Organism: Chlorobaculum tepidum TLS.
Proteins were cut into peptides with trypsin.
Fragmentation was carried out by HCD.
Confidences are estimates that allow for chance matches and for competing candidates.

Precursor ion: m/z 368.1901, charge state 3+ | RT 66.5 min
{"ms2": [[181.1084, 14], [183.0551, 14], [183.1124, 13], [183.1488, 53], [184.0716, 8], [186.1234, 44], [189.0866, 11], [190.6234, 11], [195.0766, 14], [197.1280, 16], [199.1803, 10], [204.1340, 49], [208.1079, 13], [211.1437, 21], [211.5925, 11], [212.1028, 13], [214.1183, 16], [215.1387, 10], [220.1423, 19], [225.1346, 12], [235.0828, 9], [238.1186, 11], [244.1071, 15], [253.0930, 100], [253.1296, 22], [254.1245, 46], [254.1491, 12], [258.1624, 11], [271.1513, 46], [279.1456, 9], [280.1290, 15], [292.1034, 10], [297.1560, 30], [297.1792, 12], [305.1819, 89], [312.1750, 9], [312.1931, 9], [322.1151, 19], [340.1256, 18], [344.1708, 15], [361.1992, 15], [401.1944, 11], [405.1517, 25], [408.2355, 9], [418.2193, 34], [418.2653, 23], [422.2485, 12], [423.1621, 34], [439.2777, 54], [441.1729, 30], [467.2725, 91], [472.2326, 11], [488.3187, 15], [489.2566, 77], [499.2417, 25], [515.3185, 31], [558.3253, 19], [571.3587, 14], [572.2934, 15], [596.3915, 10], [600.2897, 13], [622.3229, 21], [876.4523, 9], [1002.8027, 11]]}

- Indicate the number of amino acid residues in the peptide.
  Peptide length = 10 residues.

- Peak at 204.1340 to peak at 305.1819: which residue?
  The gap equals 101.0479 and corresponds to threonine (T), which has a residue mass of 101.0477.

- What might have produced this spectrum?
  HDSTFPITGK
Probability correct: 99%
Alternatives: -

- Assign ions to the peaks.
  186.1234 = y2-H2O | 204.1340 = y2 | 235.0828 = b2-H2O | 253.0930 = b2 | 258.1624 = y5²⁺ | 305.1819 = y3 | 312.1931 = int(PIT) | 322.1151 = b3-H2O | 340.1256 = b3 | 418.2653 = y4 | 423.1621 = b4-H2O | 441.1729 = b4 | 515.3185 = y5

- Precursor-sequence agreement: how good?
  Theory gives m/z 368.1891; the error is then +2.7 ppm.

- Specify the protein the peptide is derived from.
  Light-independent protochlorophyllide reductase iron-sulfur ATP-binding protein (bchL, Q9F714), residues 42 to 51.

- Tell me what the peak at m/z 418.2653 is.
  The signal at m/z 418.2653 is annotated y4: the last 4 residues (ITGK), charge 1+.